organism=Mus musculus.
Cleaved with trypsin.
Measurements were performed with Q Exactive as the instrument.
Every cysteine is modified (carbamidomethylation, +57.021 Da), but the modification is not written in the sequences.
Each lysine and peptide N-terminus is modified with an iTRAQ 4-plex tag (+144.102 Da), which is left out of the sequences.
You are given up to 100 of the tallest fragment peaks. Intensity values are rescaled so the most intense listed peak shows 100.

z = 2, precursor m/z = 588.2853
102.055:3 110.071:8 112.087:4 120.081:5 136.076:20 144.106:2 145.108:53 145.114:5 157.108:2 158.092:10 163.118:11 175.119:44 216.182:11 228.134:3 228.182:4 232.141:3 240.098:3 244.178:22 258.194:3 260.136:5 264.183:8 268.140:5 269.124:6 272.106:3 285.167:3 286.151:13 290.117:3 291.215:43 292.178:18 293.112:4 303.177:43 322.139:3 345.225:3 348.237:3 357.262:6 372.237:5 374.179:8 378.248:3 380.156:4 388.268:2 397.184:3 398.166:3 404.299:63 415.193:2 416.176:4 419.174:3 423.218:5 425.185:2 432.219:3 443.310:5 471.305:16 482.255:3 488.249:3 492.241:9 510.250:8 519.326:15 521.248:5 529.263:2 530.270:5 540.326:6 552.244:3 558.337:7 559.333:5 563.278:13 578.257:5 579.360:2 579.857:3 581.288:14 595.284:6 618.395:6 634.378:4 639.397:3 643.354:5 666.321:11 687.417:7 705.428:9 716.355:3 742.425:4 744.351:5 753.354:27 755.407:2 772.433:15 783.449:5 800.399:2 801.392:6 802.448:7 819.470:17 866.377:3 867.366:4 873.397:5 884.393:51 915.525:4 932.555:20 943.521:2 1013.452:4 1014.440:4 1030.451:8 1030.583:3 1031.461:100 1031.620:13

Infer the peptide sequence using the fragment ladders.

Precursor neutral mass is 1174.556 Da (m/z 588.2853, charge state 2+).

y series from the C-terminal end, starting value H2O + H+ (19.018):
y1 175.119: +156.101 = R
y2 303.177: +128.058 = Q
y3 432.219: +129.042 = E
y4 595.284: +163.065 = Y
y5 666.321: +71.037 = A
y6 753.354: +87.033 = S
y7 884.393: +131.039 = M
MH+ exceeds the last y ion by 291.17, corresponding to F with the terminal +144.10

From a start of one proton (1.007), the b ions read from the N-terminal end:
b1 292.178: +291.171 = F with the terminal +144.10
b2 423.218: +131.040 = M
b3 510.250: +87.032 = S
b4 581.288: +71.038 = A
b5 744.351: +163.063 = Y
b6 873.397: +129.046 = E
End of the b ladder to MH+ - H2O: 284.16 = a gap, perhaps Q + R

For the matched peptide, FMSAYEQR, the calculated mass is 1174.556 Da.

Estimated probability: 99%
Explained peaks: imm. E (102.055); imm. R-NH3 (112.087); imm. F (120.081); imm. Y (136.076); tag ion (145.108); y1-H2O (157.108); y1-NH3 (158.092); y1 (175.119); a1 (264.183); MSA-H2O internal (272.106); y2-H2O (285.167); y2-NH3 (286.151); MSA internal (290.117); b1 (292.178); y2 (303.177); SAY internal (322.139); y3-NH3 (415.193); b2 (423.218); y3 (432.219); a3 (482.255); b3-H2O (492.241); b3 (510.250); b4-H2O (563.278); y4-NH3 (578.257); b4 (581.288); y4 (595.284); y5 (666.321); a5 (716.355); b5 (744.351); y6 (753.354); y7-H2O (866.377); y7-NH3 (867.366); b6 (873.397); y7 (884.393)